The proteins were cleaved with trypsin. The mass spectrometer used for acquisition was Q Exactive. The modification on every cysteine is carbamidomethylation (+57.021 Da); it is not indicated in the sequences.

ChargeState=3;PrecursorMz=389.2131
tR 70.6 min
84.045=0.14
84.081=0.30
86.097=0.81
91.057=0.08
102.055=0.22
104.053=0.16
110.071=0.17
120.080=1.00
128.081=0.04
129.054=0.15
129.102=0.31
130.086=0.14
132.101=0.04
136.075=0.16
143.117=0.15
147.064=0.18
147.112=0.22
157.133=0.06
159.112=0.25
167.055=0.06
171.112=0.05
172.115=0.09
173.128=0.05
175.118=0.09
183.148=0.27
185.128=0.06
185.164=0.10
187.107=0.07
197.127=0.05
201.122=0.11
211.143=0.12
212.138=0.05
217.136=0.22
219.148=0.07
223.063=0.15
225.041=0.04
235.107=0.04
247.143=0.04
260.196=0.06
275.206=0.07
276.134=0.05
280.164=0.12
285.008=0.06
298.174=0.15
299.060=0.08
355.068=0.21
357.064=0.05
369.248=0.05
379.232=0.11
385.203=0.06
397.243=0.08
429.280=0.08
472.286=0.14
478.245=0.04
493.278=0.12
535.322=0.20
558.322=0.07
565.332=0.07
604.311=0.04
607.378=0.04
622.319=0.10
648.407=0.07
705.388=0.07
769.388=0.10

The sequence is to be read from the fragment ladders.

Precursor neutral mass is 1164.617 Da (m/z 389.2131, charge state 3+).

y series from the C-terminal end, starting value H2O + H+ (19.018):
y1 147.112: +128.094 = K
y2 275.206: +128.094 = K
y4 493.278: +218.072 = a gap that could be A + M(+15.99), or M + S
y5 622.319: +129.041 = E
y6 769.388: +147.069 = F
What is left from the last y ion to MH+: 396.24 = a gap of unknown composition

b series from the N-terminal end, starting value H+ (1.007):
b2 211.143: +210.136 = a gap that could be L/I + P
b3 298.174: +87.031 = S
b4 397.243: +99.069 = V

Putting the steps together: [210.136]SVFE[218.072]KK. This is not a full sequence.

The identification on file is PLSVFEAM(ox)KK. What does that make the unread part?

Gap 210.136 -> PL (210.137)
Gap 218.072 -> AM(ox) (218.073)
The whole peptide comes to 1164.621 Da, against 1164.617 measured.

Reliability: almost certain
Assigned peaks: 84.05 is Imm-E-H2O | 84.08 is Imm-K-NH3 | 86.10 is Imm-L/I | 102.06 is Imm-E | 104.05 is Imm-M | 120.08 is Imm-F | 129.10 is y1-H2O | 130.09 is y1-NH3 | 147.11 is y1 | 159.11 is internal SV-CO | 173.13 is internal LS-CO | 183.15 is a2 | 187.11 is internal SV | 201.12 is internal LS | 211.14 is b2 | 247.14 is y4++ | 275.21 is y2 | 280.16 is b3-H2O | 298.17 is b3 | 369.25 is a4 | 379.23 is b4-H2O | 397.24 is b4 | 429.28 is y4-CH4SO | 478.25 is y8++ | 493.28 is y4 | 558.32 is y5-CH4SO | 604.31 is y5-H2O | 622.32 is y5 | 705.39 is y6-CH4SO | 769.39 is y6